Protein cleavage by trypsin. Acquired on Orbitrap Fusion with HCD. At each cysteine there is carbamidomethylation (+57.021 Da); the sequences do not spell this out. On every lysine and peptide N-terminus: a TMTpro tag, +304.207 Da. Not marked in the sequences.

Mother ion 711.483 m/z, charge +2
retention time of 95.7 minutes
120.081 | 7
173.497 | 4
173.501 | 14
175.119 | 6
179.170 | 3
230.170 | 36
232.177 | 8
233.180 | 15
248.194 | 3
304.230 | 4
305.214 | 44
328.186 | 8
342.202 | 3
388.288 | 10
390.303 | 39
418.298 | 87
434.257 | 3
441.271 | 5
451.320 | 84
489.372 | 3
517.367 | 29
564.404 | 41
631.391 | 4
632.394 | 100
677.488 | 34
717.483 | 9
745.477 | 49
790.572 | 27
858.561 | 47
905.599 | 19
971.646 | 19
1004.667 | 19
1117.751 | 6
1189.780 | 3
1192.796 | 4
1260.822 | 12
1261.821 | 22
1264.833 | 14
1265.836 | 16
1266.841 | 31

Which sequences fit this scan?
IVDILLK [near certain, 99%]

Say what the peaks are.
305.214 is intact tag, 328.186 is internal VDI, 342.202 is internal DIL, 390.303 is a1, 418.298 is b1, 441.271 is internal VDIL, 451.320 is y1, 489.372 is a2, 517.367 is b2, 564.404 is y2, 632.394 is b3, 677.488 is y3, 717.483 is a4, 745.477 is b4, 790.572 is y4, 858.561 is b5, 905.599 is y5, 971.646 is b6, 1004.667 is y6